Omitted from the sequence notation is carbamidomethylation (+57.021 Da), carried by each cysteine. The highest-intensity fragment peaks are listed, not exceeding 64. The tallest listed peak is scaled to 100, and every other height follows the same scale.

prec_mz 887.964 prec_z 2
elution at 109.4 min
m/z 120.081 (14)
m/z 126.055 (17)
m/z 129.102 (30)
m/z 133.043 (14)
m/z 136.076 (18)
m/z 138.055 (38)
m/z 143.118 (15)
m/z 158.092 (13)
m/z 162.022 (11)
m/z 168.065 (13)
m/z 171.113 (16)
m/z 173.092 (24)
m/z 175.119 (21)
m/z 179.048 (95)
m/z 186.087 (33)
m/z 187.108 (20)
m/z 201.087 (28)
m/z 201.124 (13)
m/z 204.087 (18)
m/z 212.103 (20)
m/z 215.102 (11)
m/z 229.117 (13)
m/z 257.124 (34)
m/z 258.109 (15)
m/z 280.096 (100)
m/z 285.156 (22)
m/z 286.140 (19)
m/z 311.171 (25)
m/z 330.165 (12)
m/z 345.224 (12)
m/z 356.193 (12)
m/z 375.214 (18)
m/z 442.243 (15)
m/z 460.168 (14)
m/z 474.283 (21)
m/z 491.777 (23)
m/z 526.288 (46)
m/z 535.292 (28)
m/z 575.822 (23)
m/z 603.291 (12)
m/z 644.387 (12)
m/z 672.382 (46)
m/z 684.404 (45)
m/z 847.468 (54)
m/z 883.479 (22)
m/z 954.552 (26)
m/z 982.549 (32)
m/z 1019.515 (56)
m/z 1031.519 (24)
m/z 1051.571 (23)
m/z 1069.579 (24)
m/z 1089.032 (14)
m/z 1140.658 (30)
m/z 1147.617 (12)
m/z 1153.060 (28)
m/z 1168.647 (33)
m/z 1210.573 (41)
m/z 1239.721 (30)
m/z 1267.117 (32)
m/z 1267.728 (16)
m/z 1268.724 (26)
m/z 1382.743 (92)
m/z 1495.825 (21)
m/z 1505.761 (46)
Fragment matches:
y_1 +C 179.048
y_2 +T 280.096
b_3 +AFR 375.214
b_4 +V 474.283
b_6 +PT 672.382
b_8 +PN 883.479
b_8(2+) 442.243
b_9 +V 982.549
b_9(2+) 491.777
b_10 +S 1069.579
b_10(2+) 535.292
b_11 +V 1168.647
b_13 +VD 1382.743
b_14 +L 1495.825
b_10-H2O 1051.571
b_10-H2O(2+) 526.288
b_11-H2O(2+) 575.822
a_6 644.387
a_9 954.552
a_11 1140.658
internal PNV 311.171
internal DLT 330.165
imm(F) 120.081
imm(C(cam)) 133.043
Call: AFRVPTPNVSVVDLTC, probability 99%
Calculated monoisotopic mass: 1773.9084 Da | Explained intensity: 46% | Backbone bonds with an ion: 10 of 15 | Cleavage: one end was not made by the enzyme

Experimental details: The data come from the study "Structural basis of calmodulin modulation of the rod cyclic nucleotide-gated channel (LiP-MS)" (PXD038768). Sample: Bos taurus. Conditions of this sample: material: rod outer segment membranes. Digestion was done with trypsin. Data were collected with HCD fragmentation on Orbitrap Exploris 480.